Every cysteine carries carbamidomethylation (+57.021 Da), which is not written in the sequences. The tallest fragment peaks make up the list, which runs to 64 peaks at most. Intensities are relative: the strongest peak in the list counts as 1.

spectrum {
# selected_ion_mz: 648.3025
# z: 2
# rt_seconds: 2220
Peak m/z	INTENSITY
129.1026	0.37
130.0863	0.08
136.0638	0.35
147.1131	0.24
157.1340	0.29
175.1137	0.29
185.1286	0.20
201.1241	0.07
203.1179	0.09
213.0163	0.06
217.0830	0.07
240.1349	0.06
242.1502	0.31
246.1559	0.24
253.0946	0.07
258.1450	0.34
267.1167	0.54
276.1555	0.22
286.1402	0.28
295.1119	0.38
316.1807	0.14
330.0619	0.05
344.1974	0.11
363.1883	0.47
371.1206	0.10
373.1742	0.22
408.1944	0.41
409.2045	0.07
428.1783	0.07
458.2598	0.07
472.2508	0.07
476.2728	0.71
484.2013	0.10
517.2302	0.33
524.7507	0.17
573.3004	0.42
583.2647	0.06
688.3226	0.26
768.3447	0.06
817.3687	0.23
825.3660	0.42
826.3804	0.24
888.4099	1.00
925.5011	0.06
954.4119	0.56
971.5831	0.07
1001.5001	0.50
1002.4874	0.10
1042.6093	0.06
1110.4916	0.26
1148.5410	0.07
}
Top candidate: M(ox)FLAEDTPEAR
Estimated confidence: 0.99
PTMs: oxidation on M1 | Bonds covered: 8 of 10 | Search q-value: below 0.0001 | Organism: Brucella abortus | Residues the ladder does not order: P8-E9, A10-R11
Peaks accounted for: y8 (888.4099); a2 (267.1167); y9 (1001.5001); y5 (573.3004); b3 (408.1944); b2 (295.1119); y6 (688.3226); y2 (246.1559); y7 (817.3687); b3-CH4SO (344.1974); y10 (1148.5410); y4 (472.2508)
Looks chimeric with: ALGVEGGQMNYR [z=2] - b2 (185.1286); b3 (242.1502); y4 (583.2647); y6 (768.3447); y7 (825.3660); y8 (954.4119)

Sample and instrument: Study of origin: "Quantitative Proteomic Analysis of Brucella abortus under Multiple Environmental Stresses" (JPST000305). The biological source of the sample is Brucella abortus. The sample: strain: 104-M; material: cells. The protein sample was treated with trypsin for digestion. Recorded on Q Exactive.